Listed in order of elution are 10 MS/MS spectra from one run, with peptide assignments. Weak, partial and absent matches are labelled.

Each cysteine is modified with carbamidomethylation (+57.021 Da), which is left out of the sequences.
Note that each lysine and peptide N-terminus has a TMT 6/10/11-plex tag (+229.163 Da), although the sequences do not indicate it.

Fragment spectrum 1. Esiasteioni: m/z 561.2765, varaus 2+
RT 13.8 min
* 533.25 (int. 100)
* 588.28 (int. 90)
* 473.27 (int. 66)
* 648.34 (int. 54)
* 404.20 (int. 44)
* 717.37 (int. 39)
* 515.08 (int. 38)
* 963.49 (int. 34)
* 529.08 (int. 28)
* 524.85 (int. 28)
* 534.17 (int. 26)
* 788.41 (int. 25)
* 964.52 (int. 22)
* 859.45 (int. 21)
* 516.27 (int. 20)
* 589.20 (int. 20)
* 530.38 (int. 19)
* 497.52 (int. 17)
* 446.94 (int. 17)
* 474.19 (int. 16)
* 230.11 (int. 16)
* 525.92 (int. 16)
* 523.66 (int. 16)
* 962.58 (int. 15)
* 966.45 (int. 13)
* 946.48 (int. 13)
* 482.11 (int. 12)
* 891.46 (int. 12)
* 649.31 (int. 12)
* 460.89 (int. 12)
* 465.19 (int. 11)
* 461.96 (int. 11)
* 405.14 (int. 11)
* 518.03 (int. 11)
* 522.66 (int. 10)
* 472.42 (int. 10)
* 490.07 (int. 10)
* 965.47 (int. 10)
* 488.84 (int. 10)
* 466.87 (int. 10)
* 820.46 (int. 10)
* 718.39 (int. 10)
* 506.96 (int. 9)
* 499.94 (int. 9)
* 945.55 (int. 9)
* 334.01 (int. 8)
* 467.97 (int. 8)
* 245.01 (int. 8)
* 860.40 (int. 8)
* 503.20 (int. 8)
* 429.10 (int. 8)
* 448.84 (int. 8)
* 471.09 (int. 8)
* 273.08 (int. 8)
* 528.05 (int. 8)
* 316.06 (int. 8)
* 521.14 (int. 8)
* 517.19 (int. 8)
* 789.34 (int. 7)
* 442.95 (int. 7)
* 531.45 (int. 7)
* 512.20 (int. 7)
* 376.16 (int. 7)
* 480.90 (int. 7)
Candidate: AGDDEAASR as its M+1 isotope
Confidence: 99%
Other contenders: -
Formula: C41[13C]4H74N13[15N]O19
Cleavages seen: 7 of 8
Ion assignments:
* 533.25 = y5
* 588.28 = b4
* 473.27 = b3
* 648.34 = y6
* 404.20 = y4
* 717.37 = b5
* 534.17 = y5 isotope
* 788.41 = b6
* 859.45 = b7
* 589.20 = b4 isotope
* 474.19 = b3 isotope
* 946.48 = b8
* 649.31 = y6 isotope
* 405.14 = y4 isotope
* 820.46 = y8
* 718.39 = b5 isotope
* 860.40 = b7 isotope
* 789.34 = b6 isotope

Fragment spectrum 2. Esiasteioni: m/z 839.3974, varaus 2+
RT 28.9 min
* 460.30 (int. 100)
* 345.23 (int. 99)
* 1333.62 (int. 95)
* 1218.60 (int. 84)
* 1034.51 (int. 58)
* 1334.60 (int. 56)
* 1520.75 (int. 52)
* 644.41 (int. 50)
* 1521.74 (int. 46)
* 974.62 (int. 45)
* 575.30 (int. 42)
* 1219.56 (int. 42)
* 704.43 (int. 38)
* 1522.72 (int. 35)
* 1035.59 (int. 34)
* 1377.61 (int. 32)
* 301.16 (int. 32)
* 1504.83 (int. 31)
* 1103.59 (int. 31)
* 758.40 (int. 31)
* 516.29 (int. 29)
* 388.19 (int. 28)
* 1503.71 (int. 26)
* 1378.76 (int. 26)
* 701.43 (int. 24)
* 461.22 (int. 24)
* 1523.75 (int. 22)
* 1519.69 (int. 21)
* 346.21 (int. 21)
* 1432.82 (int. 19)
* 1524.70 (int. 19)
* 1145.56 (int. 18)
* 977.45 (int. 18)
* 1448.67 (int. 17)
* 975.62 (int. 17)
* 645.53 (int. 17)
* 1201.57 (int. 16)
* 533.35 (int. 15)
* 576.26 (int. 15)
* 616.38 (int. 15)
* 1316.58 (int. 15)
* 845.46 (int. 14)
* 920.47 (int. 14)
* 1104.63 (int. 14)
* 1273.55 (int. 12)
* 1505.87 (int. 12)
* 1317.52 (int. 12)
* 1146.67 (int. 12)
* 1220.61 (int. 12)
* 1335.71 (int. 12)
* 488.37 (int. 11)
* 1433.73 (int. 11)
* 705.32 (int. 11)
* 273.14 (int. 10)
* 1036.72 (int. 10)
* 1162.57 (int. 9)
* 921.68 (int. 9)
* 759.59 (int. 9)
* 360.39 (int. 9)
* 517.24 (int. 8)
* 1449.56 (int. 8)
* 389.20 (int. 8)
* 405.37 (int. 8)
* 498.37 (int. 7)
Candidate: ASQQGGSEEDDVAR
Confidence: 99%
Other contenders: -
Formula: C63[13C]4H109N20[15N]O29
Cleavages seen: 13 of 13
Ion assignments:
* 460.30 = y4
* 345.23 = y3
* 1333.62 = b11
* 1218.60 = b10
* 1034.51 = y10
* 1334.60 = b11 isotope
* 644.41 = b4
* 974.62 = b8
* 575.30 = y5
* 1219.56 = b10 isotope
* 704.43 = y6
* 1035.59 = y10 isotope
* 1377.61 = y13
* 301.16 = b1
* 1103.59 = b9
* 758.40 = b6
* 516.29 = b3
* 388.19 = b2
* 1503.71 = b13
* 1378.76 = y13 isotope
* 701.43 = b5
* 461.22 = y4 isotope
* 1432.82 = b12
* 1145.56 = y11-NH3
* 977.45 = y9
* 975.62 = b8 isotope
* 645.53 = b4 isotope
* 1201.57 = b10-NH3
* 576.26 = y5 isotope
* 616.38 = a4
* 1316.58 = b11-NH3
* 845.46 = b7
* 920.47 = y8
* 1104.63 = b9 isotope
* 1273.55 = y12-NH3
* 1317.52 = b11-NH3 isotope
* 1146.67 = y11-NH3 isotope
* 488.37 = a3
* 1433.73 = b12 isotope
* 705.32 = y6 isotope
* 273.14 = a1
* 1162.57 = y11
* 759.59 = b6 isotope
* 360.39 = a2
* 517.24 = b3 isotope
* 389.20 = b2 isotope
* 498.37 = b3-H2O

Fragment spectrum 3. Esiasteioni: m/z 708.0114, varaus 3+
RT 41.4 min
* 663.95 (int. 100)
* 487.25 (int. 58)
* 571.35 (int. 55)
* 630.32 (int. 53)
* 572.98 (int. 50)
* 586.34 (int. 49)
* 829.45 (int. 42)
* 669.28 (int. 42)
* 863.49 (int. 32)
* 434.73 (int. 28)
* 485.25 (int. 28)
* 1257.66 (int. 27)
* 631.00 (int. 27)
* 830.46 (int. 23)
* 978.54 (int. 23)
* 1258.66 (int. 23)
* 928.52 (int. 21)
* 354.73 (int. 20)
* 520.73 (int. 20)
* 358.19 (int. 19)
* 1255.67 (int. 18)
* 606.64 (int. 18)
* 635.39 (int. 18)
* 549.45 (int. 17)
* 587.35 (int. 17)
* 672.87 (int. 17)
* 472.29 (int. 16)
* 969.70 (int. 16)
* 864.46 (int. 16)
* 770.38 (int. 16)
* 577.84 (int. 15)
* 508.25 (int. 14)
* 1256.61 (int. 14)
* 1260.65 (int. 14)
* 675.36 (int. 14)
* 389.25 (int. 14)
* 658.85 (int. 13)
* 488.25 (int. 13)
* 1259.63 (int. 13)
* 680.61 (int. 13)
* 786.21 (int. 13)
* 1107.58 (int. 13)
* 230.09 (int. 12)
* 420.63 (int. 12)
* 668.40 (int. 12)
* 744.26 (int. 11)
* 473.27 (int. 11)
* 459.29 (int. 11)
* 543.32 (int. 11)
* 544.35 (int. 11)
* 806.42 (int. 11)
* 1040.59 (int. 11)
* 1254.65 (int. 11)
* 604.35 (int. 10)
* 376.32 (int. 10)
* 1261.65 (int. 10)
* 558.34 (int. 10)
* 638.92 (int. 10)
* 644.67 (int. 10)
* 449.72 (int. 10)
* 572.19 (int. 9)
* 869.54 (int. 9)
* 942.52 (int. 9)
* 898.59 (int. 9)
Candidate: NQVHCFEDGGNCKV
Confidence: 99%
Other contenders: -
Formula: C83[13C]8H142N24[15N]2O28S2
Cleavages seen: 10 of 13
Ion assignments:
* 571.35 = b3
* 630.32 = b8++
* 572.98 = b7++
* 669.28 = b13+++
* 863.49 = y6
* 434.73 = b5++
* 978.54 = y7
* 354.73 = b4++
* 635.39 = y3
* 472.29 = b2
* 864.46 = y6 isotope
* 508.25 = b6++
* 658.85 = b9++
* 1107.58 = y8
* 744.26 = b11++
* 543.32 = a3
* 806.42 = y5
* 1254.65 = y9
* 572.19 = b3 isotope

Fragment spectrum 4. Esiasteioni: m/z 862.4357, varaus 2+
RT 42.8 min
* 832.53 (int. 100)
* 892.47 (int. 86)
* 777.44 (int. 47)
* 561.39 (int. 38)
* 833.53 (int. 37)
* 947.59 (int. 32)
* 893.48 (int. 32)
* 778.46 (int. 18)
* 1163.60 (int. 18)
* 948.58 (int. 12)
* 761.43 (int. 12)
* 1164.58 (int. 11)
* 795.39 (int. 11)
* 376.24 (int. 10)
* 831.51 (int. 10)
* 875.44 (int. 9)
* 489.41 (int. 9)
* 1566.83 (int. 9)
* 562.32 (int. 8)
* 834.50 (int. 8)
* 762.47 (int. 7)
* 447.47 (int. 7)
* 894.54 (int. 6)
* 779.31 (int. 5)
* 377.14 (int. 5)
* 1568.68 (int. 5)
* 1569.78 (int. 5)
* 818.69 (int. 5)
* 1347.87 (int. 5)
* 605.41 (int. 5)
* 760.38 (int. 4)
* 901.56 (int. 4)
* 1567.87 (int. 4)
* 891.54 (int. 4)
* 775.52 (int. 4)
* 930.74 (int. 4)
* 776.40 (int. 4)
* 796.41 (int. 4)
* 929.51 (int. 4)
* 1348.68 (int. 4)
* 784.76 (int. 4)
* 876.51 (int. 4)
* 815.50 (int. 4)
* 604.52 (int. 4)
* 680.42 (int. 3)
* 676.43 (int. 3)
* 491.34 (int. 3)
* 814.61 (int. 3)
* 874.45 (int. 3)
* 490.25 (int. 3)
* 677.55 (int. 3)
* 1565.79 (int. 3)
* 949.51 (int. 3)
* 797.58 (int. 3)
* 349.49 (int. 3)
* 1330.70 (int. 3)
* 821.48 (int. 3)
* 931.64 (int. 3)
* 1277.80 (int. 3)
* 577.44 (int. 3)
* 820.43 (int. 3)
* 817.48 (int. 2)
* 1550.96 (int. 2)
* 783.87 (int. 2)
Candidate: FNNGDN[Deamidated]GVDNAK
Confidence: 99%
Other contenders: -
Formula: C67[13C]8H116N18[15N]2O26
Cleavages seen: 9 of 11
Ion assignments:
* 832.53 = y6
* 892.47 = b6
* 777.44 = b5
* 561.39 = y3
* 833.53 = y6 isotope
* 947.59 = y7
* 893.48 = b6 isotope
* 778.46 = b5 isotope
* 1163.60 = b9
* 948.58 = y7 isotope
* 1164.58 = b9 isotope
* 376.24 = y1
* 875.44 = b6-NH3
* 562.32 = y3 isotope
* 447.47 = y2
* 605.41 = b3
* 760.38 = b5-NH3
* 775.52 = y5
* 929.51 = y7-H2O
* 1348.68 = b11
* 876.51 = b6-NH3 isotope
* 815.50 = y6-NH3
* 676.43 = y4
* 491.34 = b2
* 814.61 = y6-H2O
* 874.45 = b6-H2O
* 949.51 = b7
* 577.44 = a3

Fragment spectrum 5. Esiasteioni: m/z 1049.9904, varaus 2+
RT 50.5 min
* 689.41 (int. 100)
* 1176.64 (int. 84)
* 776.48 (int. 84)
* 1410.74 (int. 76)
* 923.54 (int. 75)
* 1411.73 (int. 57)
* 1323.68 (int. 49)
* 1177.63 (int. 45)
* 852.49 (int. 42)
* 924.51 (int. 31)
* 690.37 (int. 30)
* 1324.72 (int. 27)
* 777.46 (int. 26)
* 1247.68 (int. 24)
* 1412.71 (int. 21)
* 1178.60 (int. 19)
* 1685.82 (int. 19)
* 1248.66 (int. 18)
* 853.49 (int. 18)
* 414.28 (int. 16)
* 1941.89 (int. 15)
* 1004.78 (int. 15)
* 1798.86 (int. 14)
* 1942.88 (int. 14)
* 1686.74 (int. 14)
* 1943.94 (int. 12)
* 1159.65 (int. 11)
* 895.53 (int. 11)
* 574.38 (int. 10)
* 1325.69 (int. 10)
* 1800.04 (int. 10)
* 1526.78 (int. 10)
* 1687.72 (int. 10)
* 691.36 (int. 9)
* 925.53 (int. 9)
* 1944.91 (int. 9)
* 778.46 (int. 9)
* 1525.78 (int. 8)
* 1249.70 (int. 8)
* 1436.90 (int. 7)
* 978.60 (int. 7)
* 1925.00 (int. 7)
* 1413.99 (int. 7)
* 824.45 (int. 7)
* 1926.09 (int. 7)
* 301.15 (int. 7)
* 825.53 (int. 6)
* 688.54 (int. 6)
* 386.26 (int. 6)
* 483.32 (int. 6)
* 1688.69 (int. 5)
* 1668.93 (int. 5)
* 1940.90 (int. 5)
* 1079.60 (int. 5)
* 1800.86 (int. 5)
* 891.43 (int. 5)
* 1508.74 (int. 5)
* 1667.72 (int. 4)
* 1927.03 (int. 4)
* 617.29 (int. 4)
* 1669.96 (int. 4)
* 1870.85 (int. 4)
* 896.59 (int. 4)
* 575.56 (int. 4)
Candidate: AICDYAPTSDLCAQER
Confidence: 99%
Other contenders: -
Formula: C84[13C]4H140N23[15N]O31S2
Cleavages seen: 12 of 15
Ion assignments:
* 689.41 = b4
* 1176.64 = y10
* 776.48 = y6
* 1410.74 = y12
* 923.54 = b6
* 1411.73 = y12 isotope
* 1323.68 = b10
* 1177.63 = y10 isotope
* 852.49 = b5
* 924.51 = b6 isotope
* 690.37 = b4 isotope
* 1324.72 = b10 isotope
* 777.46 = y6 isotope
* 1247.68 = y11
* 1685.82 = y14
* 1248.66 = y11 isotope
* 853.49 = b5 isotope
* 414.28 = b2 or y3-H2O
* 1798.86 = y15
* 1686.74 = y14 isotope
* 1159.65 = y10-NH3
* 895.53 = a6
* 574.38 = b3
* 1800.04 = y15 isotope
* 1525.78 = y13
* 1436.90 = b11
* 978.60 = y8
* 1925.00 = b15
* 824.45 = a5
* 1926.09 = b15 isotope
* 301.15 = b1
* 386.26 = a2
* 1079.60 = y9
* 891.43 = y7
* 1508.74 = y13-NH3
* 575.56 = b3 isotope

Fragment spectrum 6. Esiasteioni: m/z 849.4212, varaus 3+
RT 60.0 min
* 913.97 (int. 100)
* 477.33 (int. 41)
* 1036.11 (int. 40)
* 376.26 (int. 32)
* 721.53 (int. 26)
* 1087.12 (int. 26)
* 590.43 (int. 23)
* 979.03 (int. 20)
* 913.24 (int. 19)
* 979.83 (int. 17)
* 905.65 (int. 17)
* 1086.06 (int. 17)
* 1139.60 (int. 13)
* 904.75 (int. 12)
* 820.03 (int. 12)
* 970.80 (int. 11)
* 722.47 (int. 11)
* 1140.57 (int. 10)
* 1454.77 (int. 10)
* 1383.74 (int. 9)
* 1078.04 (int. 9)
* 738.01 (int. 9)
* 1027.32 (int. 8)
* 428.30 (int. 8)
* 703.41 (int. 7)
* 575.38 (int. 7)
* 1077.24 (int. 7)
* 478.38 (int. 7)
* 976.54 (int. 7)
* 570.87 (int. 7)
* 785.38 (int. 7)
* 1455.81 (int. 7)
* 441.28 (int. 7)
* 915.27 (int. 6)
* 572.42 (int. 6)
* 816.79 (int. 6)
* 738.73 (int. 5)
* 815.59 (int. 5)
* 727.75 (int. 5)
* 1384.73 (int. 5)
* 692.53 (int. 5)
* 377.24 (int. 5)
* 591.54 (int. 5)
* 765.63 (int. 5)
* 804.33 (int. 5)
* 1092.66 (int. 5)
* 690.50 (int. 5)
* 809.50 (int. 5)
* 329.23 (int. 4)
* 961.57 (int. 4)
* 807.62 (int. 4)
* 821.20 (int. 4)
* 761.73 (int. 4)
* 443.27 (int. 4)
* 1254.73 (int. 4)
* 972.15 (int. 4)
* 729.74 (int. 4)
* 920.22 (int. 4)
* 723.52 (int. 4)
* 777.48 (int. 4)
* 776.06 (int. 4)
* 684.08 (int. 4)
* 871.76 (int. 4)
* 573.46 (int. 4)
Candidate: VVFN[Deamidated]GDNYDEANQEMLTK
Confidence: 90%
Other contenders: VVFNGDN[Deamidated]YDEANQEMLTK, probability 5%
Too few site-determining ions to place the modification firmly.
Formula: C105[13C]8H174N24[15N]2O38S
Cleavages seen: 13 of 17
Ion assignments (best match):
* 477.33 = y2
* 376.26 = y1
* 721.53 = y4
* 590.43 = y3
* 979.03 = b15++
* 913.24 = b14++
* 1086.06 = b17++
* 1139.60 = b8
* 722.47 = y4 isotope
* 1140.57 = b8 isotope
* 1454.77 = b11
* 1383.74 = b10
* 428.30 = b2
* 703.41 = y4-H2O
* 575.38 = b3
* 478.38 = y2 isotope
* 976.54 = b7
* 1455.81 = b11 isotope
* 572.42 = y3-H2O
* 1384.73 = b10 isotope
* 692.53 = b10++
* 377.24 = y1 isotope
* 591.54 = y3 isotope
* 1092.66 = y7
* 690.50 = b4
* 329.23 = b1
* 961.57 = y6-NH3
* 1254.73 = b9
* 776.06 = b12-H2O++

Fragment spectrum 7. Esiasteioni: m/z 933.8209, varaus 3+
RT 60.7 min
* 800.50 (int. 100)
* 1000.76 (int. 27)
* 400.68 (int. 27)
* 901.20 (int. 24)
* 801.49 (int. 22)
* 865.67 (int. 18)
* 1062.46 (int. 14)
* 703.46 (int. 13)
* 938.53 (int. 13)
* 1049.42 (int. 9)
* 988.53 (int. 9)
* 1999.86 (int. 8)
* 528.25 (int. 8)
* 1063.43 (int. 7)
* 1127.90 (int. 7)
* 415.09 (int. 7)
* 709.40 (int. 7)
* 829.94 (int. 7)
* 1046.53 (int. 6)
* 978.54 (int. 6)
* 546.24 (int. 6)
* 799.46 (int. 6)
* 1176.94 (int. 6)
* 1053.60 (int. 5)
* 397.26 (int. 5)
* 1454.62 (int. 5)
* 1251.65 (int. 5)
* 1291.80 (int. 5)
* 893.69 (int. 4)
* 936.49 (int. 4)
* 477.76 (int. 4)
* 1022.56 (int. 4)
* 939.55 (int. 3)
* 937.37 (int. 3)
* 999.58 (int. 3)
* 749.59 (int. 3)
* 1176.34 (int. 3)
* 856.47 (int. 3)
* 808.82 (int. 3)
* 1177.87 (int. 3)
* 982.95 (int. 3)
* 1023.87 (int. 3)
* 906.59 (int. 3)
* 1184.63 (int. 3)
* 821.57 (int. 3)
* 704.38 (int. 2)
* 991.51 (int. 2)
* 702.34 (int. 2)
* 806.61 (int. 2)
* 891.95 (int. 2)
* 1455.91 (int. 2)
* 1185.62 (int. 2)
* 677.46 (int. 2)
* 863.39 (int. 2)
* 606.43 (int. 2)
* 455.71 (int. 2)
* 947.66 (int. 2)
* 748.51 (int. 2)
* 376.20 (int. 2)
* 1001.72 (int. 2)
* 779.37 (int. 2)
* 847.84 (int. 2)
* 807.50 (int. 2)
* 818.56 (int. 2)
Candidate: no confident match

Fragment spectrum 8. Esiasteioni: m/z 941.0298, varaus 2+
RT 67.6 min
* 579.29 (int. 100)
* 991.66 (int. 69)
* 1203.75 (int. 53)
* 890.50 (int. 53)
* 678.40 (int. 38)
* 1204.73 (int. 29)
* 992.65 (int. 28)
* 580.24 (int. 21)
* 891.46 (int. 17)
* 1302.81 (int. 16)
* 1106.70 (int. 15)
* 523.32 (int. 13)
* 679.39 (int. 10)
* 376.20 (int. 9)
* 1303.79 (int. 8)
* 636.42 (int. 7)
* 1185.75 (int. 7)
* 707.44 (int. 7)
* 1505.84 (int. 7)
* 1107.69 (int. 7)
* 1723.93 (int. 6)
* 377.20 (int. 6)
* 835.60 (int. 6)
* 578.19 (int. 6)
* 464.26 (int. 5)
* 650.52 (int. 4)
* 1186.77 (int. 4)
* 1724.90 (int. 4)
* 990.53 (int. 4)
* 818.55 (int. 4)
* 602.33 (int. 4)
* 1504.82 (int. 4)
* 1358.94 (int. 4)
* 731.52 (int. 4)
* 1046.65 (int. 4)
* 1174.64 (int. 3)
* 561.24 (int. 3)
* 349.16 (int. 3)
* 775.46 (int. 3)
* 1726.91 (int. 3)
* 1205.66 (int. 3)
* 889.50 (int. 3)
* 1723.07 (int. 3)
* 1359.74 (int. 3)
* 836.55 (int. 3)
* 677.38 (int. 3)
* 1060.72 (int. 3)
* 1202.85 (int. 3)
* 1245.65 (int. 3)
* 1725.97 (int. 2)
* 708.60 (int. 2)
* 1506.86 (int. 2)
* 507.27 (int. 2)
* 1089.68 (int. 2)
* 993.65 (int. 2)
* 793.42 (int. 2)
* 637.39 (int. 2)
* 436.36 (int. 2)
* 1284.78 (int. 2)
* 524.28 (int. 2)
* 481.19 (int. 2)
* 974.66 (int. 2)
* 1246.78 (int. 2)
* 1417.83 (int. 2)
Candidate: FSDVPN[Deamidated]GVQALFK
Confidence: 95%
Other contenders: -
Formula: C82[13C]8H139N17[15N]2O24
Cleavages seen: 11 of 12
Ion assignments:
* 579.29 = b3
* 991.66 = y7
* 1203.75 = y9
* 890.50 = b6
* 678.40 = b4
* 1204.73 = y9 isotope
* 992.65 = y7 isotope
* 580.24 = b3 isotope
* 891.46 = b6 isotope
* 1302.81 = y10
* 1106.70 = y8
* 523.32 = y2
* 679.39 = b4 isotope
* 376.20 = y1
* 1303.79 = y10 isotope
* 636.42 = y3
* 1185.75 = y9-H2O
* 707.44 = y4
* 1505.84 = b12
* 1107.69 = y8 isotope
* 835.60 = y5
* 464.26 = b2
* 650.52 = a4
* 818.55 = y5-NH3
* 602.33 = y9++
* 1504.82 = y12
* 1046.65 = b8
* 1174.64 = b9
* 561.24 = b3-H2O
* 775.46 = b5
* 836.55 = y5 isotope
* 1245.65 = b10
* 708.60 = y4 isotope
* 1506.86 = b12 isotope
* 1089.68 = y8-NH3
* 637.39 = y3 isotope
* 436.36 = a2
* 1284.78 = y10-H2O
* 524.28 = y2 isotope
* 974.66 = y7-NH3
* 1246.78 = b10 isotope
* 1417.83 = y11

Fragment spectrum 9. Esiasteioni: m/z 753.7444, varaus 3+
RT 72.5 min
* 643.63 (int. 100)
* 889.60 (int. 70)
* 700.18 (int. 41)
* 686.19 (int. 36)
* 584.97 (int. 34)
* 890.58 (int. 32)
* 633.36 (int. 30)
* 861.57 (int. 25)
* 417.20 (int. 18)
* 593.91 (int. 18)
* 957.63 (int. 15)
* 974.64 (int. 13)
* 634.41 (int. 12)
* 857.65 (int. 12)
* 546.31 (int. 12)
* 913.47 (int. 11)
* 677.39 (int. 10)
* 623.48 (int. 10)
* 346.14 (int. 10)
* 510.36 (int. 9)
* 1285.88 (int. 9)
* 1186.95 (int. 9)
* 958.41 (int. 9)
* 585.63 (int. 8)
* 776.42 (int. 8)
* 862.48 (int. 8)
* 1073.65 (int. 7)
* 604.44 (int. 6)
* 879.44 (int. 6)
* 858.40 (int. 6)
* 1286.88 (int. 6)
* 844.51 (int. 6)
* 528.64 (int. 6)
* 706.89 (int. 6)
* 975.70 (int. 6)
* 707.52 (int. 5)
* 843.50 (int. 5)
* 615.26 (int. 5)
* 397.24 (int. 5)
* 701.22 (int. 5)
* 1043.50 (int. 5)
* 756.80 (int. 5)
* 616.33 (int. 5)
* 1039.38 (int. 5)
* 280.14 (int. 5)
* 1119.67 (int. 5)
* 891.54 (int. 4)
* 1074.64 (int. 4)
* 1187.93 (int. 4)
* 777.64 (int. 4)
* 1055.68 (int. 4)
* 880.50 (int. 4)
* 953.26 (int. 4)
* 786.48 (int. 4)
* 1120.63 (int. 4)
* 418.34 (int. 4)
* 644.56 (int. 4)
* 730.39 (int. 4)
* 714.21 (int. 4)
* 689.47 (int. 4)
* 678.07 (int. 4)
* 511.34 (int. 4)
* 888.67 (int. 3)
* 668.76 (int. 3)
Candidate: AFGVN[Deamidated]GIPSLVLLDSEANGR
Confidence: 95%
Other contenders: -
Formula: C97[13C]4H164N25[15N]O32
Cleavages seen: 9 of 19
Ion assignments:
* 643.63 = b11++
* 889.60 = b7
* 700.18 = b12++
* 686.19 = y13++
* 584.97 = b10-H2O++ or y11-H2O++
* 890.58 = b7 isotope
* 633.36 = y6
* 861.57 = y8
* 417.20 = y4
* 593.91 = y11++ or b10++
* 957.63 = b17++ or y9-NH3
* 974.64 = y9
* 634.41 = y6 isotope
* 857.65 = b15++
* 546.31 = y5
* 346.14 = y3
* 1285.88 = b11
* 1186.95 = b10 or y11
* 776.42 = b6
* 862.48 = y8 isotope
* 604.44 = b4
* 1286.88 = b11 isotope
* 844.51 = y8-NH3
* 975.70 = y9 isotope
* 843.50 = y8-H2O
* 418.34 = y4 isotope
* 730.39 = y7-H2O

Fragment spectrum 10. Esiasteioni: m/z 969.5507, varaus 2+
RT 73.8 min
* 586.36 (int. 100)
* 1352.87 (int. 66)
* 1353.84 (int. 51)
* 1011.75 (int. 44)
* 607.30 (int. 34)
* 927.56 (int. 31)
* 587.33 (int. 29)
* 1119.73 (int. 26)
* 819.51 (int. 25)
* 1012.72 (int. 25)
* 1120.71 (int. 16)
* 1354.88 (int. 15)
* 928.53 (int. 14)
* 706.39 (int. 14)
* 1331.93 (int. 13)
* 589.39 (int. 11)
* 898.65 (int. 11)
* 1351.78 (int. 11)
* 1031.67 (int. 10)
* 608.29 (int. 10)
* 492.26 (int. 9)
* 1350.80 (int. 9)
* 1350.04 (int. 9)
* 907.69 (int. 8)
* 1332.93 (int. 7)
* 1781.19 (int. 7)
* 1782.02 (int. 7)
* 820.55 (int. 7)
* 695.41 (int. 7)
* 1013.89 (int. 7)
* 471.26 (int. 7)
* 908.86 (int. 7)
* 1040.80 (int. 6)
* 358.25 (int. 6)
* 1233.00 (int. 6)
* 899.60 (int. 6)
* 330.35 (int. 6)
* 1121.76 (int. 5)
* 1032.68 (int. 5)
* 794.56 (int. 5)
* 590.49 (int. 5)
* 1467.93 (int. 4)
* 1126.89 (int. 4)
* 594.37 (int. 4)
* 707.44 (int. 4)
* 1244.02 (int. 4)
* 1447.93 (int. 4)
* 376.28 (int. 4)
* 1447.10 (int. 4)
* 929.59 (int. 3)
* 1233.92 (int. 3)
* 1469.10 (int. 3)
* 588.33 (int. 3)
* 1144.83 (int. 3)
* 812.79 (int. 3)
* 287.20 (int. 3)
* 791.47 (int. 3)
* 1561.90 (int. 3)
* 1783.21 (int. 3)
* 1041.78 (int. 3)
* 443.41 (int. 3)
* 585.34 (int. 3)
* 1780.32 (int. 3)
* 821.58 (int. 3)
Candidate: GALDPEDLPLVPLFGR
Confidence: 95%
Other contenders: -
Formula: C87[13C]4H145N20[15N]O25
Cleavages seen: 9 of 15
Ion assignments:
* 586.36 = b4
* 1352.87 = y12
* 1353.84 = y12 isotope
* 1011.75 = y9
* 927.56 = b7
* 587.33 = b4 isotope
* 1119.73 = b9-H2O
* 1012.72 = y9 isotope
* 1120.71 = b9-H2O isotope
* 928.53 = b7 isotope
* 1331.93 = b11-H2O
* 589.39 = y5
* 898.65 = y8
* 492.26 = y4
* 1350.04 = b11
* 1332.93 = b11-H2O isotope
* 471.26 = b3
* 358.25 = b2
* 330.35 = a2
* 794.56 = b6-H2O
* 590.49 = y5 isotope
* 1467.93 = y13
* 1126.89 = y10
* 1469.10 = y13 isotope
* 287.20 = b1
* 443.41 = a3

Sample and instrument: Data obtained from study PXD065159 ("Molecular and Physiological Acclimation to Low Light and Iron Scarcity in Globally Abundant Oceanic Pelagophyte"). The sample derives from Pelagomonas calceolata. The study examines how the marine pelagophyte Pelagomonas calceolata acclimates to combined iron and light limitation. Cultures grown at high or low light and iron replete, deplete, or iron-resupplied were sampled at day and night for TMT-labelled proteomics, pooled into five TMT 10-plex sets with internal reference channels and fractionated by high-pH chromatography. Experimental condition: strain: CCMP1756; material: cells; medium: Aquil synthetic seawater; mixed conditions: iron replete, deplete and resupply at high and low light, day and night, plus pooled reference; fraction: 4. Cleaved with trypsin. The measurements used LTQ Orbitrap Velos as the mass spectrometer and CID for fragmentation. The fragment scans are low resolution (about ±0.5 m/z).